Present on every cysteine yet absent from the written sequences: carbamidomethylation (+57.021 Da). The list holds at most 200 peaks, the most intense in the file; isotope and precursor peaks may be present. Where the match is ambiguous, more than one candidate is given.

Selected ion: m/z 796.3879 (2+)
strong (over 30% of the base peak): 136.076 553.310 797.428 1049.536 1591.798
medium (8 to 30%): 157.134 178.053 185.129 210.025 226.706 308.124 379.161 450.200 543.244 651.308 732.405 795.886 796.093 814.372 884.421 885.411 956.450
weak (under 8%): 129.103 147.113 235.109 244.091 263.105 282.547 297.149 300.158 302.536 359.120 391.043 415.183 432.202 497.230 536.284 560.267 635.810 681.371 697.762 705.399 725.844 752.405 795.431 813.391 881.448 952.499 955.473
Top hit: ALDDQPAEAQPPSPR
How sure: high, 99%
Other candidates: n/a
Modified residues: none
Matched intensity: 29%
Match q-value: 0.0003
From protein: Ubiquitin carboxyl-terminal hydrolase 20 (USP20, Q9Y2K6)
Species: Homo sapiens
Peak annotations:
y10	1049.54
y5	553.31
b2	185.13
a2	157.13
b5	543.24
y7	752.41
internal DDQ	359.12
y9	952.50
y8	881.45
y5-NH3	536.28
y6	681.37
b4	415.18
b3	300.16

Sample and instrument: This sample is of Homo sapiens origin. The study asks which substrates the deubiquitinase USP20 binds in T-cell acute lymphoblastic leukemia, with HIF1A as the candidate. Experimental condition: material: cell lysate immunoprecipitate; genotype: USP20-Flag overexpression; treatment: anti-Flag (USP20-Flag) pull-down. Digestion of the proteins employed trypsin. The data come from Orbitrap Exploris 480. Charge deconvolution was applied to those fragments whose charge was readable.